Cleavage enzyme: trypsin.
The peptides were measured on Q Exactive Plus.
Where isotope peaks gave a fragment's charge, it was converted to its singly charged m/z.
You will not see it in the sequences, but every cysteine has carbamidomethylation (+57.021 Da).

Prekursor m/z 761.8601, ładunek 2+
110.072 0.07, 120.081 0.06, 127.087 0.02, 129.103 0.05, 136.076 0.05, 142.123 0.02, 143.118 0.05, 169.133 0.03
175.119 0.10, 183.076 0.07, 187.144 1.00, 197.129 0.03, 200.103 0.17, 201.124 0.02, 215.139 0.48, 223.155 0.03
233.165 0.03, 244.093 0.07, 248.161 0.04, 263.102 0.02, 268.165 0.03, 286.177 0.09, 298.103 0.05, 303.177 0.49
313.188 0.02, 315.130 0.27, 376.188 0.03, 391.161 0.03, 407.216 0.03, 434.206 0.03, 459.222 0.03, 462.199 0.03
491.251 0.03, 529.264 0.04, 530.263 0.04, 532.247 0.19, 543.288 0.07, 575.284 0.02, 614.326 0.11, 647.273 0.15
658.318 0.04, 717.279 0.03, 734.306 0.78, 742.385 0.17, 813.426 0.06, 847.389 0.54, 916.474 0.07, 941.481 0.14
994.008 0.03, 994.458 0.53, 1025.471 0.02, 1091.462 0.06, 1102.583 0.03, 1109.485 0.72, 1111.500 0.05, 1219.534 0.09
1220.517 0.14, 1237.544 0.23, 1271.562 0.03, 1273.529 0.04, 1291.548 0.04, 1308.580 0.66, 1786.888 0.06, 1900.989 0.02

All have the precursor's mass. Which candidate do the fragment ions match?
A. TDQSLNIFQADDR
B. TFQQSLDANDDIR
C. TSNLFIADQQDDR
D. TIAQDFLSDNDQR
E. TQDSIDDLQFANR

D, that is, TIAQDFLSDNDQR. The b and y ions that match come to 1 for A, 1 for B, 1 for C, 13 for D and 1 for E.

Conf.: 99%
Explained peaks:
120.081 F immonium
175.119 y1
187.144 a2
197.129 b2-H2O
200.103 internal AQ
201.124 internal LS
215.139 b2
244.093 internal QD
263.102 internal DF
268.165 b3-H2O
286.177 b3
303.177 y2
313.188 internal IAQ
315.130 internal AQD
376.188 internal DFL
391.161 internal QDF
462.199 internal AQDF
529.264 b5
532.247 y4
647.273 y5
658.318 b6-H2O
717.279 y6-NH3
734.306 y6
847.389 y7
994.458 y8
1109.485 y9
1219.534 y10-H2O
1220.517 y10-NH3
1237.544 y10
1291.548 y11-NH3
1308.580 y11